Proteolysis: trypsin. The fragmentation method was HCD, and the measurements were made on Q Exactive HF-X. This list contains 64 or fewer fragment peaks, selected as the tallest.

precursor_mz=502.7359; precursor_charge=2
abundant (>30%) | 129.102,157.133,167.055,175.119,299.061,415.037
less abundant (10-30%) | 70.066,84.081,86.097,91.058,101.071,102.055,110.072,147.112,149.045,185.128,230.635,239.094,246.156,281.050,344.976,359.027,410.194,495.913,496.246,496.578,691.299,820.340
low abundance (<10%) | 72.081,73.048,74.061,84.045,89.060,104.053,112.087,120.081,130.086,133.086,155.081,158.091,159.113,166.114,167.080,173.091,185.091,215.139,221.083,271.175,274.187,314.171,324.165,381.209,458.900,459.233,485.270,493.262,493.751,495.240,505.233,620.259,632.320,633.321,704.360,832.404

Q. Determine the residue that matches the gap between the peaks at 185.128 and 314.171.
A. The gap amounts to 129.043; the matching residue is glutamate (E) at residue mass 129.043.

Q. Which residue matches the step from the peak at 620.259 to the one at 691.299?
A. Delta = 71.040; match: alanine (A) (residue mass 71.037).

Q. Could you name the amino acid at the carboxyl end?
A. That is arginine (R).

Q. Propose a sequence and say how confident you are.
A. ALEADSGDAR, 99%

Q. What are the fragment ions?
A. 84.045 E-H2O immonium, 86.097 L/I immonium, 102.055 E immonium, 112.087 R-NH3 immonium, 157.133 a2, 158.091 y1-NH3, 175.119 y1, 185.128 b2, 246.156 y2, 314.171 b3, 505.233 y5, 620.259 y6, 691.299 y7, 820.340 y8

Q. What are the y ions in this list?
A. y1, y2, y5, y6, y7 and y8.